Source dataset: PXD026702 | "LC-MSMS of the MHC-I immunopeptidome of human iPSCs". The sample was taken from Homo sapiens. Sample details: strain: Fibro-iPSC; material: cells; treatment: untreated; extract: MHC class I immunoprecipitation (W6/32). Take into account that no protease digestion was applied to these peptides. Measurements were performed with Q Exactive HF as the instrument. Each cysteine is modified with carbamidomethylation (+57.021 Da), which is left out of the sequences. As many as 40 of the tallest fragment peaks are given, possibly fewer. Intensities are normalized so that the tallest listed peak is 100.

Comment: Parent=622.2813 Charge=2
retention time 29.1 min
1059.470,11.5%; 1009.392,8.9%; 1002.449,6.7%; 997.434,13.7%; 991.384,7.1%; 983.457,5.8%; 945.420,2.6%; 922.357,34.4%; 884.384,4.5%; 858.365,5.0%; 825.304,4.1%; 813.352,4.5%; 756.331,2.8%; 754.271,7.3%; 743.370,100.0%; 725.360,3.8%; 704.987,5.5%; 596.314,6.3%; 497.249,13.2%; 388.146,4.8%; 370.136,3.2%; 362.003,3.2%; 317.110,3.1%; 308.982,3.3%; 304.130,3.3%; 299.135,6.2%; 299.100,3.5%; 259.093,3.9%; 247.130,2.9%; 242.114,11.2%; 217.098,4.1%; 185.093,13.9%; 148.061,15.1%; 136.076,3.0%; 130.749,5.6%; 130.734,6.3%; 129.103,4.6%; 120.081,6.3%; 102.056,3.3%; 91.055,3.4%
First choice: (ac)-AAGGSDPRAGDVE, secure
Mods: acetylation on the N-terminus | Chemical formula: C49H78N16O22 | Monoisotopic mass: 1242.5477 Da | Precursor error: +0.3 ppm | Protein match: DNA-directed RNA polymerase II subunit RPB4 (POLR2D, O15514) | Position in protein: 2-14 | Residues the ladder does not order: A1-A2, S5-D6, P7-D11
Fragment annotation: 102.056 is imm(E), 148.061 is y1, 185.093 is b2, 242.114 is b3, 247.130 is y2, 299.135 is b4, 317.110 is internal GGSD, 497.249 is internal PRAGD, 596.314 is internal PRAGDV, 725.360 is y7-H2O, 743.370 is y7, 945.420 is y9, 997.434 is b11, 1002.449 is y10, 1059.470 is y11